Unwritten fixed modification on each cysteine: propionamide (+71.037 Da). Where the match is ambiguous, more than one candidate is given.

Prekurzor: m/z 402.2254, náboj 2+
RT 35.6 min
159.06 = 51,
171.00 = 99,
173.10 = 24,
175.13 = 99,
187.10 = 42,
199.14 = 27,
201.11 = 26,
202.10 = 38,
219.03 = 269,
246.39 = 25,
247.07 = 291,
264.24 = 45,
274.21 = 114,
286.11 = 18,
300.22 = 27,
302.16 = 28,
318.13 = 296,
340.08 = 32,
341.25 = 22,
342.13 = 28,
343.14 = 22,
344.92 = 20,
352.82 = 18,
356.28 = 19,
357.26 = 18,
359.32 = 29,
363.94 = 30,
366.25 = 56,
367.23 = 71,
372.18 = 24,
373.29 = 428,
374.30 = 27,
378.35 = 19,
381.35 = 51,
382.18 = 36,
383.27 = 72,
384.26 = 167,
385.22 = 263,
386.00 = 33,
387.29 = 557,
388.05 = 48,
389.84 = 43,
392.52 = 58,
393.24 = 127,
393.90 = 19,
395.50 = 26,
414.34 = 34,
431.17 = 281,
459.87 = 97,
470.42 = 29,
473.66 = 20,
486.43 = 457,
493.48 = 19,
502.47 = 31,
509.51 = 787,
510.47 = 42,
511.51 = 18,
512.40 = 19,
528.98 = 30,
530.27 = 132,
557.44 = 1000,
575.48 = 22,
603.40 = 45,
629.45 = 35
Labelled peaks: y1 at 175.13, y2 at 274.21, y3 at 373.29, y4 at 486.43, y5 at 557.44, b2 at 247.07, b3 at 318.13, b4 at 431.17, b5 at 530.27, b6 at 629.45, b3-H2O at 300.22, a2 at 219.03, parent-H2O²⁺ at 393.24, y3 M+1 at 374.30
Call: DMALVVR [0.99]
Modifications: none | Elemental formula: C34H62N10O10S | Order taken from the database: D1-M2

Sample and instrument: Differential ultracentrifugation (10 000 S and 100 S), protein extraction, SDS-PAGE with 10 slices per lane, in-gel trypsin digestion, C18 ZipTip cleanup, Easy-nLC II nano-HPLC with LTQ Orbitrap Velos MS/MS. The sample: run type: fraction series; organism: Methanosaeta and Candidatus Velamenicoccus archaeovorus (enrichment culture); material: cells; medium: methanogenic medium with limonene as carbon source; extract: 10 000 S pellet (10kS cells); fraction: gel slice 02. For digestion, trypsin was used. Precursors were fragmented using CID; instrument: LTQ Orbitrap Velos. Fragment masses are of low resolution, good to about 0.5 m/z.